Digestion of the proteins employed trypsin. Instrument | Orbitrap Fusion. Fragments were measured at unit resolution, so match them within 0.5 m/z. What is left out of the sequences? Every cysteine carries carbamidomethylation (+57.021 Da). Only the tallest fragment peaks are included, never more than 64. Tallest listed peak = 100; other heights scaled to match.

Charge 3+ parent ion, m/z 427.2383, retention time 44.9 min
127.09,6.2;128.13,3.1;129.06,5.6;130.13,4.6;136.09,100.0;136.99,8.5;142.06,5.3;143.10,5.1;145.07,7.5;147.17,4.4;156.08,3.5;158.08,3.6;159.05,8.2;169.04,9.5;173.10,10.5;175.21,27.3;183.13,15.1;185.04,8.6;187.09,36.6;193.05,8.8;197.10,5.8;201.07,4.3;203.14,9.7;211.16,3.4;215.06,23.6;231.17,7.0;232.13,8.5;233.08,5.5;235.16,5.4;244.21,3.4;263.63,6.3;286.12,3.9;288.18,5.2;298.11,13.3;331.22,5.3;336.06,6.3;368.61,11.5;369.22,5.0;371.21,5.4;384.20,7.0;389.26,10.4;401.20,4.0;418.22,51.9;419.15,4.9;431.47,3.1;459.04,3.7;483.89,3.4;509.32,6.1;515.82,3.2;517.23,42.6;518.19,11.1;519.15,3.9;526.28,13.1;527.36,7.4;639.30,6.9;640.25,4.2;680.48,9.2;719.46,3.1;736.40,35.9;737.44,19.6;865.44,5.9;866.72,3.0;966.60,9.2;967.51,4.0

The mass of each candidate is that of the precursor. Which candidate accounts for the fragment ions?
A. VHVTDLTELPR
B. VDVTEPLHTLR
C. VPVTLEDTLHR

The peptide is VDVTEPLHTLR (B). b and y ions matched: 6 for A, 13 for B and 5 for C.

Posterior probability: 0.99
What each peak is:
| m/z | ion |
|---|---|
| 175.21 | y1 |
| 187.09 | a2 |
| 197.10 | b2-H2O |
| 215.06 | b2 |
| 286.12 | a3 |
| 288.18 | y2 |
| 368.61 | y6^2 or b7-H2O^2 |
| 371.21 | y3-H2O |
| 389.26 | y3 |
| 483.89 | y8^2 |
| 526.28 | y4 |
| 639.30 | y5 |
| 736.40 | y6 |
| 737.44 | y6 iso1 |
| 865.44 | y7 |
| 966.60 | y8 |
| 967.51 | y8 iso1 |